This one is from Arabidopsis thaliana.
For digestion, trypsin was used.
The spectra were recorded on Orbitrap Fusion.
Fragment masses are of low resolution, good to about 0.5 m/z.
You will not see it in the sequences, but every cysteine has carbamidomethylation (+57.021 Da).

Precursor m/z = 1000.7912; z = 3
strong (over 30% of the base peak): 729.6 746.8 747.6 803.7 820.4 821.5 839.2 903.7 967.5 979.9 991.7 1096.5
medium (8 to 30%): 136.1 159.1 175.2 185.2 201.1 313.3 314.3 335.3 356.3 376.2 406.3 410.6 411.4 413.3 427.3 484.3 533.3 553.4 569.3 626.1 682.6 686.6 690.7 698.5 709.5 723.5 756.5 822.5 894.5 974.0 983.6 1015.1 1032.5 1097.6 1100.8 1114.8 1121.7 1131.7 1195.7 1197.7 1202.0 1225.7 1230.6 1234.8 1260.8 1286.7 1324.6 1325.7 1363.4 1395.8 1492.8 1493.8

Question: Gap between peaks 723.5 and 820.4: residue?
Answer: It works out to 96.9, which fits proline (P) (residue mass 97.1).

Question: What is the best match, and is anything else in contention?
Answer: DMSQADFGRLELELAEVEM[+15.9949]PGLM[+15.9949]ACR
Confidence: confident

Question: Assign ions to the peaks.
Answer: 175.2 -> y(1), 335.3 -> y(2), 406.3 -> y(3), 484.3 -> y(8)++, 533.3 -> b(5), 553.4 -> y(4), 626.1 -> b(11)++, 682.6 -> b(12)++, 698.5 -> y(12)++, 723.5 -> y(6), 746.8 -> b(13)++, 803.7 -> b(14)++, 820.4 -> y(7), 821.5 -> y(7) 13C, 839.2 -> b(15)++, 894.5 -> b(16)-H2O++, 903.7 -> b(16)++, 967.5 -> y(8), 1096.5 -> y(9), 1097.6 -> y(9) 13C, 1121.7 -> b(10), 1195.7 -> y(10), 1225.7 -> y(21)-H2O++, 1234.8 -> y(21)++, 1324.6 -> y(11), 1395.8 -> y(12), 1492.8 -> b(13), 1493.8 -> b(13) 13C

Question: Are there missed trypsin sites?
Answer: Missed sites: 1, after R9.